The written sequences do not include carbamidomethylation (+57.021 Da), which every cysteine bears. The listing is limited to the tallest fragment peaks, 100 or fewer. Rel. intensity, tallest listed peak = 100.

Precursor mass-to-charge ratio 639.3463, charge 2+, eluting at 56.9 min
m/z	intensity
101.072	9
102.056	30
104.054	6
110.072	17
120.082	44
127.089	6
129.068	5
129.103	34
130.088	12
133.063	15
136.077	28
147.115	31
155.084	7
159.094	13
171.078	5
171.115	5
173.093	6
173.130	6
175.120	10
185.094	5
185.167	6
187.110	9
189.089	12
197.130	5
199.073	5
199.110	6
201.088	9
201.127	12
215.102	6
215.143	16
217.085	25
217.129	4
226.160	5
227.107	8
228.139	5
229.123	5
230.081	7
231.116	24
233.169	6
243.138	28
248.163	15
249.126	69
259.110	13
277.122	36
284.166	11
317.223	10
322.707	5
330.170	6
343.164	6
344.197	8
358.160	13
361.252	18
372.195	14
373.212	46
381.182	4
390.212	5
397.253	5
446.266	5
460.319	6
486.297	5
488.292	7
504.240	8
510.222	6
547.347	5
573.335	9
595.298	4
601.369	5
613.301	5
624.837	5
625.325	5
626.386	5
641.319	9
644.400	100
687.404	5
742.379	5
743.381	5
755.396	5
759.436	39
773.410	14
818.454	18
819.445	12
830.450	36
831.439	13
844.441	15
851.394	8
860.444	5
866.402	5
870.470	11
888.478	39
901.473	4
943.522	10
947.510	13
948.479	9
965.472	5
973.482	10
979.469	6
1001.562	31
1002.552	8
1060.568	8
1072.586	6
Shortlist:
- EFLEDPSVLTK (0.99)
PTMs: none; Molecular formula: C58H92N12O20; Share of listed intensity explained: 43%; Cleavages seen: 9 of 10; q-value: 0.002; Precursor neutral mass: 1276.678 Da; Cleavage: one end was not made by the enzyme
Interpreted peaks:
mz,ion
147.115,y1+
248.163,y2+
361.252,y3+
460.319,y4+
547.347,y5+
644.400,y6+
322.707,y6++
759.436,y7+
888.478,y8+
1001.562,y9+
277.122,b2+
390.212,b3+
129.103,y1-H2O+
130.088,y1-NH3+
870.470,y8-H2O+
259.110,b2-H2O+
372.195,b3-H2O+
102.056,a1+
249.126,a2+
284.166,int(PSV)
120.082,imm F

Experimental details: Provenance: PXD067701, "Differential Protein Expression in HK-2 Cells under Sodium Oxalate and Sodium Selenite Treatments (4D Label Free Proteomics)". The biological source of the sample is Homo sapiens. Experimental condition: strain: HK-2; material: cells. Digestion of the proteins employed trypsin. The peptide ions were fragmented by HCD; the mass spectrometer was Q Exactive.